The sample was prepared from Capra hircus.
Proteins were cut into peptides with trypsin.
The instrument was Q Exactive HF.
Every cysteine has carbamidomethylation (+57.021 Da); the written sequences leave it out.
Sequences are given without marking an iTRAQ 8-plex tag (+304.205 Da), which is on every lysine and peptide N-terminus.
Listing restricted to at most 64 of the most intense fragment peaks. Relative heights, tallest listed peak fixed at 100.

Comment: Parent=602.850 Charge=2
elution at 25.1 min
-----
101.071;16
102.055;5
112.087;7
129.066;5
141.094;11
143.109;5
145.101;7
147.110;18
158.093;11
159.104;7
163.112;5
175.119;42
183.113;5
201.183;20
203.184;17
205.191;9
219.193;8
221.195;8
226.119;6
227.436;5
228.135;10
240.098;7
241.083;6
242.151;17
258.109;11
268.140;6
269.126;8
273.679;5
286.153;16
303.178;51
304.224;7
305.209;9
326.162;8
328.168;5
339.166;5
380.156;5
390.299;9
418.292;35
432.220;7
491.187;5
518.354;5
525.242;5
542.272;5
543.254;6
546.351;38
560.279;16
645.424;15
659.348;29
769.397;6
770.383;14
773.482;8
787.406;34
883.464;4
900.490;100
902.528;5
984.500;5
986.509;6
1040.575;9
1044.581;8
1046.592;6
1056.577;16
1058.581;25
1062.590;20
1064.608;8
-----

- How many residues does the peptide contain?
  7 residues in total.

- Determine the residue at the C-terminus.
  Arginine (R).

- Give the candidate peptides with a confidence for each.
  LQVQEQR (confidence 0.99)

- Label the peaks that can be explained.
  y2 = 303.178, y1 = 175.119, b2 = 546.351, b1 = 418.292, y6 = 787.406, y5 = 659.348, immonium Q = 101.071, y4 = 560.279, y2-NH3 = 286.153, b3 = 645.424, y6-NH3 = 770.383, internal-QE = 258.109, y1-NH3 = 158.093, internal-QV = 228.135, a1 = 390.299, b4 = 773.482, internal-QE-H2O = 240.098, immonium R-NH3 = 112.087, y3 = 432.220, y4-NH3 = 543.254, y6-H2O = 769.397, b5 = 902.528, immonium E = 102.055, y4-H2O = 542.272

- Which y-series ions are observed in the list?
  y1, y2, y3, y4, y5 and y6.

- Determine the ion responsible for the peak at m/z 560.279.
  m/z 560.279, ion y4, the last 4 residues (QEQR), charge 1+.